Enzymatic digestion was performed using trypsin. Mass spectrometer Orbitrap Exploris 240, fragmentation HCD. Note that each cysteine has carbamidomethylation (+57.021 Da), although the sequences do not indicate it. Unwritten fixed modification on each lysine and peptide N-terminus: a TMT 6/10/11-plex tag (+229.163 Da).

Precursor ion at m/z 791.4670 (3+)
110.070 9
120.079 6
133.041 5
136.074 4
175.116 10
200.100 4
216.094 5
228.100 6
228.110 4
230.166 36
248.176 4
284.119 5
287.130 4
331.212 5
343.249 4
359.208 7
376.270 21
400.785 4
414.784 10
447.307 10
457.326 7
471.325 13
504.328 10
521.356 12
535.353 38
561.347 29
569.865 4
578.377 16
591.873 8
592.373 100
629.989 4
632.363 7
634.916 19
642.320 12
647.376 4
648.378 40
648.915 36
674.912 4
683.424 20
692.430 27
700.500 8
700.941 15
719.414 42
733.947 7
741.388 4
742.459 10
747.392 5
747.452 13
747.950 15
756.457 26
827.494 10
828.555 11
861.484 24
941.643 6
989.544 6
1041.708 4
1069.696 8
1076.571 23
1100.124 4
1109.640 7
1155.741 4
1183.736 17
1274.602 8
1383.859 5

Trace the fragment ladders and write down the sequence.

In neutral form, the 3+ precursor at m/z 791.4670 has a mass of 2371.379 Da.

The y ladder begins at 19.018 (water plus a proton) and is read from the C-terminus:
y1 376.270: +357.252 = K(+229.16)
y2 447.307: +71.037 = A
y3 504.328: +57.021 = G
y4 561.347: +57.019 = G
y5 648.378: +87.031 = S
y6 719.414: +71.036 = A
y8 861.484: +142.070 = a mass that would fit A + A
y9 989.544: +128.060 = Q
y10 1076.571: +87.027 = S
Interval from the last y ion to the full peptide (MH+): 1295.82 = a stretch of undetermined residues

b ladder from the N-terminus, baseline proton = 1.007:
b1 343.249: +342.242 = L/I with the terminal +229.16
b2 700.500: +357.251 = K(+229.16)
b3 828.555: +128.055 = Q
b4 941.643: +113.088 = L/I
b5 1069.696: +128.053 = Q
b6 1183.736: +114.040 = N
b8 1383.859: +200.123 = a gap consistent with L/I + S, or T + V

From b 1183.736, y 1076.571 and the neutral mass: 113.09 = L/I

These singly charged ions give only part of the sequence: LKQLQNLSQ[gap 142.070]ASGGAK. Mass does not tell L from I, so L stands for either.

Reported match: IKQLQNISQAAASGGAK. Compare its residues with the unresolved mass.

AA accounts for the 142.070 gap (calc. 142.074).
Peptide mass: 2371.416 Da (calculated).

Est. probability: 99%
Marked peaks: y1 (376.270) | y2 (447.307) | y3 (504.328) | y4 (561.347) | y5 (648.378) | y6 (719.414) | y8 (861.484) | y9 (989.544) | y10 (1076.571) | b1 (343.249) | b2 (700.500) | b3 (828.555) | b3^2 (414.784) | b4 (941.643) | b4^2 (471.325) | b5 (1069.696) | b5^2 (535.353) | b6 (1183.736) | b6^2 (592.373) | b7^2 (648.915) | b8 (1383.859) | b8^2 (692.430) | b9^2 (756.457) | b11^2 (827.494) | b8-H2O^2 (683.424) | b9-H2O^2 (747.452) | b9-NH3^2 (747.950) | a5 (1041.708) | a6 (1155.741) | internal QA (200.100) | internal SQ (216.094) | internal SQA (287.130) | intact tag (230.166)